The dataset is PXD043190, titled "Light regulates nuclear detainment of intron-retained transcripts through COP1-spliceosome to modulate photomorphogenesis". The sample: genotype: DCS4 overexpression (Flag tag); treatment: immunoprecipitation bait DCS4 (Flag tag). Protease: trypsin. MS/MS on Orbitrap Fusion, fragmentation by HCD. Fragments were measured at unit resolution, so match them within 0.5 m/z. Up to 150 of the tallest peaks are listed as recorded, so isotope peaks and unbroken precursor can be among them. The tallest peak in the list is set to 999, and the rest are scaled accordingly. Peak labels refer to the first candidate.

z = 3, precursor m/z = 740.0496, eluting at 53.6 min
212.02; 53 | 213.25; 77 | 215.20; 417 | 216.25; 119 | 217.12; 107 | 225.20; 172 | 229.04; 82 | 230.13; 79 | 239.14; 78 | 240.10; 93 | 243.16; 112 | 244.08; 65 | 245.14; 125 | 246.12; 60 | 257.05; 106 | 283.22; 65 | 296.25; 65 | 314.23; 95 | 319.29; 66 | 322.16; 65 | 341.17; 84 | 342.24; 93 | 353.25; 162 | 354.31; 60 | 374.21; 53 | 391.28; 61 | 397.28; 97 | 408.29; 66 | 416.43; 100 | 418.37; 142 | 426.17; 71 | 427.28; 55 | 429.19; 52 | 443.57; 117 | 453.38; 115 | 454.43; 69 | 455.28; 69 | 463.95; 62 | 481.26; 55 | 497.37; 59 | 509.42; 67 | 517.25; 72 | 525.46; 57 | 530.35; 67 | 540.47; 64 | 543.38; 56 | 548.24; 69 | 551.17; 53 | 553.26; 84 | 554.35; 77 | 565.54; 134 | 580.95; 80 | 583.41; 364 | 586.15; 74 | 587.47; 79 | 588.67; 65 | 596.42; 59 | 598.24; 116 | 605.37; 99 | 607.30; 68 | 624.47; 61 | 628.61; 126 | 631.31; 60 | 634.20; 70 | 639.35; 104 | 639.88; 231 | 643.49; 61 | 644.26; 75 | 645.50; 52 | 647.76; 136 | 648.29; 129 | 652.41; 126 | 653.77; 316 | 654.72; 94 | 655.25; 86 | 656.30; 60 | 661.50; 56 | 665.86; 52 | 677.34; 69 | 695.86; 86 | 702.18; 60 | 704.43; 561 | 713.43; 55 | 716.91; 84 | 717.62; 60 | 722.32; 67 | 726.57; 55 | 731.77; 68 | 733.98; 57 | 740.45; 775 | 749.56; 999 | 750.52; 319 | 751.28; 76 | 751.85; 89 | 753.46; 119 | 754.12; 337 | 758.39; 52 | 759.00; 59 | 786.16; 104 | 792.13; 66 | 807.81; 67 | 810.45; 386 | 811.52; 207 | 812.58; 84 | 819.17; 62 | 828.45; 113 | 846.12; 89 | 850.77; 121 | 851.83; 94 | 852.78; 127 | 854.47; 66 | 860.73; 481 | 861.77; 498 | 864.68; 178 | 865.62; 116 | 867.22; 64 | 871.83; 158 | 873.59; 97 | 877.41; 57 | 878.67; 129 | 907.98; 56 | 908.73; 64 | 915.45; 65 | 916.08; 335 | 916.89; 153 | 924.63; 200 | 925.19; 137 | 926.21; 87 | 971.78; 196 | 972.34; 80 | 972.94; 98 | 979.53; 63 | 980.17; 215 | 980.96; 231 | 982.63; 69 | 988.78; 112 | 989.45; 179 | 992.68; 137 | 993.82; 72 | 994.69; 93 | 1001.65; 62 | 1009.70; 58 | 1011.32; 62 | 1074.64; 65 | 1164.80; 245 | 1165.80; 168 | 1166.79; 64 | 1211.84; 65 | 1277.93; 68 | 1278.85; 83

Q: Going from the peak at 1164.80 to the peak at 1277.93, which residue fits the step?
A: The residue matching the gap of 113.13 is leucine or isoleucine (L/I), residue mass 113.08.

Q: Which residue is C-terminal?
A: Residue: arginine (R).

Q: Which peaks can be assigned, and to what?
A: 215.20 [a2]; 243.16 [b2]; 319.29 [y3]; 418.37 [y4]; 565.54 [y5]; 652.41 [y6]; 713.43 [b6]; 749.56 [y7]; 750.52 [y7 isotope]; 753.46 [y14++]; 860.73 [y16++]; 864.68 [y8]; 865.62 [y8 isotope]; 924.63 [y17++ or b8-NH3]; 988.78 [y18++]; 992.68 [y9]; 993.82 [y9 isotope]; 1164.80 [y11]; 1165.80 [y11 isotope]; 1277.93 [y12]

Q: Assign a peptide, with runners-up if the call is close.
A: EIQQTLVEIGDKDPSFVGSR
Estimated probability: 0.99
Alternative assignments: none found

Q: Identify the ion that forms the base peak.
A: The m/z 749.56 peak is y7, meaning the last 7 residues (PSFVGSR), charge 1+.

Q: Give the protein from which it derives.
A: Probable Ufm1-specific protease (At3g48380, Q9STL8), residues 499 to 518 (other genes whose proteins hold it: 4).